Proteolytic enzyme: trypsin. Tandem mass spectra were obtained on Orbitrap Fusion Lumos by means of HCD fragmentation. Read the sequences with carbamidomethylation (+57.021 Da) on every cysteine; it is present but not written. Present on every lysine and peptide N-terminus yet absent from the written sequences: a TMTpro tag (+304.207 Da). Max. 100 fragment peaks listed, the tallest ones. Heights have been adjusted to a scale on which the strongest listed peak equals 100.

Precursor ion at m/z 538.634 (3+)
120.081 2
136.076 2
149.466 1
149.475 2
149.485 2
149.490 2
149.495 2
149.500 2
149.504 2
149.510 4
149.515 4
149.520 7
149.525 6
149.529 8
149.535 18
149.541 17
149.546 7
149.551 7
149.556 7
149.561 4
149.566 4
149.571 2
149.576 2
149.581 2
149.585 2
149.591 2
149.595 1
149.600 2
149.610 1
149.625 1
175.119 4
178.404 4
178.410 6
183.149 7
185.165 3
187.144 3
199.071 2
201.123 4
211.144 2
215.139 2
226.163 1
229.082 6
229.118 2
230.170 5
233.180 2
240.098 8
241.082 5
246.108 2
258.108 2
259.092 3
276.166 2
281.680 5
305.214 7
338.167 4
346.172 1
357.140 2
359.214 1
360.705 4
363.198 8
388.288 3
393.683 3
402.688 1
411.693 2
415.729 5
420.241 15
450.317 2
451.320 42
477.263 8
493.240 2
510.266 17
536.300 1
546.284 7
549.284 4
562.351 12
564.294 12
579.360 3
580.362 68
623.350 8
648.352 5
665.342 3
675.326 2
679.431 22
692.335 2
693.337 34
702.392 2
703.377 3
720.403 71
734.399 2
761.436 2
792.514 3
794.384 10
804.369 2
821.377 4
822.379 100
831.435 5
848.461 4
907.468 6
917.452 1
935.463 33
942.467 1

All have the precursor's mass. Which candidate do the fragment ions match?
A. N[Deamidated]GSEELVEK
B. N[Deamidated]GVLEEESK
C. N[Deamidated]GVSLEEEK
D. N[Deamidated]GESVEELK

Candidate A, N[Deamidated]GSEELVEK.

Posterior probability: 0.99
What each peak is: 201.123 = internal VE-28 | 226.163 = y1^2+ | 229.118 = internal VE | 241.082 = internal EE-18 | 259.092 = internal EE | 281.680 = y2-18^2+ | 305.214 = cleaved tag | 420.241 = b1 | 451.320 = y1 | 477.263 = b2 | 536.300 = a3 | 546.284 = b3-18 | 562.351 = y2-18 | 564.294 = b3 | 580.362 = y2 | 665.342 = a4 | 675.326 = b4-18 | 679.431 = y3 | 693.337 = b4 | 792.514 = y4 | 794.384 = a5 | 804.369 = b5-18 | 822.379 = b5 | 907.468 = a6 | 917.452 = b6-18 | 935.463 = b6